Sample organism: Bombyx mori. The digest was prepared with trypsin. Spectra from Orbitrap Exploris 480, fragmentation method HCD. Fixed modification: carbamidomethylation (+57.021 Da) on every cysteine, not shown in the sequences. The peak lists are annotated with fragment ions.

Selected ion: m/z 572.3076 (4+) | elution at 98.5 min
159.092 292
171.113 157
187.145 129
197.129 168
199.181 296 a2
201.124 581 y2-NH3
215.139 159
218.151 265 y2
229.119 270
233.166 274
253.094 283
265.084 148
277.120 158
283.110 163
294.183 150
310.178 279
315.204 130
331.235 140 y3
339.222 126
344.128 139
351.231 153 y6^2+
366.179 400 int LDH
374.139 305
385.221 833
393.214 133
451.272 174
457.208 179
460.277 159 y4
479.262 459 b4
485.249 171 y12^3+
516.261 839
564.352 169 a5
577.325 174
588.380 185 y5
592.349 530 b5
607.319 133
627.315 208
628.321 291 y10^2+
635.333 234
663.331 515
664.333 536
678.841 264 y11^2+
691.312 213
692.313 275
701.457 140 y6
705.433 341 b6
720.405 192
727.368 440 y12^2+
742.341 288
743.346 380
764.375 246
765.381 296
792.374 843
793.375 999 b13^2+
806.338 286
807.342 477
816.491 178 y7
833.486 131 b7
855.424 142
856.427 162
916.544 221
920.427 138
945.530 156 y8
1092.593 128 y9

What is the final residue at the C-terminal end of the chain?
Lysine, symbol K.

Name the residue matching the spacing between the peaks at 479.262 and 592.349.
The distance between the peaks is 113.087, which fits the residue mass of leucine or isoleucine (L/I), 113.084.

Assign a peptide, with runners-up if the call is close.
LLDHILQPTM[+31.9898]FEDIKEIAK, probability 90%

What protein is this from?
Sex-specific storage-protein 1 (SP1, P09179), residues 47 to 65 (shared; other genes: 1).

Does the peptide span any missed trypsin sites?
Number missed: 1, directly after K15.

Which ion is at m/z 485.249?
m/z 485.249 is labelled y12^3+, which refers to the last 12 residues (PTMFEDIKEIAK), charge 3+.

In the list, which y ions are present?
y2, y3, y4, y5, y6, y7, y8, y9, y10, y11 and y12.